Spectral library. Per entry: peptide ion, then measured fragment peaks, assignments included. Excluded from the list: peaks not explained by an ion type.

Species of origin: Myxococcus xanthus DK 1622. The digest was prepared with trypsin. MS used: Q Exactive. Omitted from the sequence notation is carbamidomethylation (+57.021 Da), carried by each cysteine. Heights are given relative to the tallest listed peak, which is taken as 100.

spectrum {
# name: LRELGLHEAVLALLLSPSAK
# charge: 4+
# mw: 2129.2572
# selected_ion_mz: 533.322
m/z	intensidade %	atribuição
147.1129	6	y1
157.0977	3	int(SP-CO)
167.0818	3	int(SP-H2O)
185.0922	9	int(SP)
199.1805	16	int(LL-CO)
201.1235	11	y2-NH3
201.6209	2	y4^2
218.1503	9	y2
227.1750	7	int(LL)
238.1184	3	int(PSA-H2O)
256.1290	6	int(PSA)
305.1824	12	y3
384.2237	7	y4-H2O
402.2348	52	y4
410.2454	8	b7^2
471.2587	7	y5-H2O
474.7672	32	b8^2
489.2672	48	y5
510.2858	100	b9^2
559.8202	91	b10^2
584.3395	6	y6-H2O
602.3525	56	y6
616.3611	53	b11^2
651.8809	67	b12^2
682.4284	3	b6
708.4238	10	b13^2
715.4391	19	y7
819.4780	2	b7
828.5242	2	y8
}
Probability: 99%

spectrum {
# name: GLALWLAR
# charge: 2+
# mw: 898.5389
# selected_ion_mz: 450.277
m/z	intensidade %	atribuição
86.0971	100	immonium L/I
112.0873	2	immonium R-NH3
143.1179	89	a2
157.1337	22	int(LA-CO)
158.0922	4	y1-NH3
159.0915	12	immonium W
171.1128	67	b2
175.1189	20	y1
185.1282	8	int(LA)
229.1282	4	y2-NH3
242.1498	36	b3
246.1556	10	y2
264.6500	3	y4-NH3^2
272.1759	5	int(LW-CO)
300.1704	4	int(LW)
342.2131	4	y3-NH3
359.2406	21	y3
371.2079	3	int(ALW)
441.2698	4	precursor-H2O^2
528.2881	3	y4-NH3
545.3196	55	y4
658.4027	25	y5
729.4406	39	y6
}
Probability: 99%

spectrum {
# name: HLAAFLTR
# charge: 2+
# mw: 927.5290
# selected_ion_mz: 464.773
m/z	intensidade %	atribuição
74.0609	10	immonium T
86.0972	100	immonium L/I
110.0717	65	immonium H
112.0874	7	immonium R-NH3
120.0811	39	immonium F
158.0922	6	y1-NH3
175.1192	39	y1
223.1555	34	a2
251.1502	25	b2
259.1399	10	y2-NH3
276.1674	6	y2
607.3602	6	y5
678.3941	34	y6
791.4765	13	y7
}
Probability: 99%

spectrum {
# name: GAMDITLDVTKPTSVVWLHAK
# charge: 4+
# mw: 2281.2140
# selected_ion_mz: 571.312
m/z	intensidade %	atribuição
159.0917	20	immonium W
187.1079	11	int(SV)
187.1442	71	int(IT-CO)
197.1286	12	int(IT-H2O)
201.1234	100	y2-NH3
209.1033	13	int(HA)
212.1397	6	int(TK-H2O)
215.1036	7	int(DV)
215.1390	30	int(IT)
218.1496	14	y2
219.0799	11	int(MD-CO)
229.1183	29	int(DI)
230.1499	44	int(TK)
247.0747	52	int(MD)
251.1502	6	int(LH)
260.1068	12	b3
286.1403	6	int(PTS)
312.1556	19	int(DIT-H2O)
316.1504	9	int(DVT)
319.1758	8	y5-NH3^2
328.1862	7	int(LDV)
330.1659	44	int(DIT)
337.1985	7	y3-H2O
355.2085	39	y3
360.1577	9	int(MDI)
375.1335	14	b4
377.2241	8	y6^2
429.2352	13	int(TLDV)
437.2295	11	int(WLH)
461.2090	6	int(MDIT)
468.2930	33	y4
488.2213	5	b5
569.3239	10	y10^2
633.3761	8	y11^2
654.3716	51	y5
683.8969	8	y12^2
733.4309	8	y13^2
753.4415	29	y6
790.9429	29	y14^2
847.4872	23	y15^2
852.5030	5	y7
898.0111	27	y16^2
939.5405	8	y8
1040.5925	7	y9
1137.6416	89	y10
1265.7400	7	y11
1366.7783	7	y12
}
Probability: 99%

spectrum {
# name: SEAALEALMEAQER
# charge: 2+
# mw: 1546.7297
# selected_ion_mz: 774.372
m/z	intensidade %	atribuição
143.0817	10	int(AA)
157.1339	13	int(AL-CO)
175.1190	61	y1
185.1282	15	int(AL)
189.0871	23	a2
201.0869	12	int(EA)
215.1393	8	int(LE-CO)
217.0818	79	b2
243.1334	13	int(LE)
256.1646	11	int(AAL)
270.1080	15	b3-H2O
272.1238	9	int(EAA)
288.1186	100	b3
314.1708	14	int(ALE)
331.1610	10	a4
341.1445	20	b4-H2O
359.1559	56	b4
385.2075	12	int(EAAL)
432.2205	15	y3
454.2271	18	b5-H2O
472.2390	10	b5
503.2589	39	y4
583.2742	9	b6-H2O
601.2822	14	b6
632.3009	35	y5
672.3192	11	b7
763.3383	67	y6
876.4231	63	y7
947.4615	89	y8
1076.5045	97	y9
1189.5890	52	y10
1260.6149	16	y11
1331.6627	11	y12
}
Probability: 99%

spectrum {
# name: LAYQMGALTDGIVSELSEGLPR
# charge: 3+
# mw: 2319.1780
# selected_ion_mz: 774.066
m/z	intensidade %	atribuição
169.0968	5	int(VS-H2O)
173.1291	4	int(LS-CO)
175.1191	40	y1
185.1284	18	b2
185.1649	8	int(IV-CO)
187.1068	5	int(VS)
189.0875	5	int(TD-CO)
201.1233	18	int(LS)
213.1597	7	int(IV)
217.0824	29	int(TD)
242.1488	5	int(GAL)
255.1454	18	y2-NH3
260.1067	14	int(QM)
272.1721	96	y2
292.1287	13	int(YQ)
385.2546	15	y3
442.2770	64	y4
571.3212	31	y5
600.3330	5	y11^2
607.2957	16	b5
640.3428	5	y6-H2O
658.3521	88	y6
735.3474	20	b7
771.4348	60	y7
830.4288	5	b8-H2O
848.4331	15	b8
900.4807	33	y8
931.4781	5	b9-H2O
932.4810	6	b9-H2O 13C
987.5124	100	y9
1086.5779	52	y10
1103.5269	8	b11-H2O
1121.5293	42	b11
1234.6183	17	b12
}
Probability: 99%